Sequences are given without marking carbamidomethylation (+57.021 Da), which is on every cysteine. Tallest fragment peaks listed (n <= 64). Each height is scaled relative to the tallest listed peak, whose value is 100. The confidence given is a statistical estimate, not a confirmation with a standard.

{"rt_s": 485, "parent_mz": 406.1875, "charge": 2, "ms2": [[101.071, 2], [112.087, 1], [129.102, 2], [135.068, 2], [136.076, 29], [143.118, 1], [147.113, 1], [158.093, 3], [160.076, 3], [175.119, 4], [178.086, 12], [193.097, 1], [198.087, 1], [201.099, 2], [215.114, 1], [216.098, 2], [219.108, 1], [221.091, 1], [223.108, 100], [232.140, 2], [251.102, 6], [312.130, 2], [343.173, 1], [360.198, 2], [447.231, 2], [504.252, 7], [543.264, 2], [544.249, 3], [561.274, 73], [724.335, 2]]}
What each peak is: [(175.119, "y1+ +R"), (232.140, "y2+ +G"), (360.198, "y3+ +Q"), (447.231, "y4+ +S"), (504.252, "y5+ +G"), (561.274, "y6+ +G"), (724.335, "y7+ +Y"), (251.102, "b2+ +SY"), (158.093, "y1-NH3+"), (215.114, "y2-NH3+"), (343.173, "y3-NH3+"), (543.264, "y6-H2O+"), (544.249, "y6-NH3+"), (223.108, "a2+"), (193.097, "YG-CO internal"), (198.087, "SQ-H2O internal"), (216.098, "SQ internal"), (221.091, "YG internal"), (101.071, "immonium Q"), (112.087, "immonium R-NH3"), (136.076, "immonium Y")]
Assignment: SYGGSQGR - firm, 99%
Modified residues: none; Molecular formula: C32H50N12O13; Mass error: -1.9 ppm; Explained intensity: 90%; Cleavages seen: 7 of 7; Observed mass: 810.360 Da; Specificity: one end was not made by the enzyme; Order not shown by the fragments: none

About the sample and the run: The sample was digested using trypsin. The peptide ions were fragmented by HCD; the mass spectrometer was Q Exactive HF.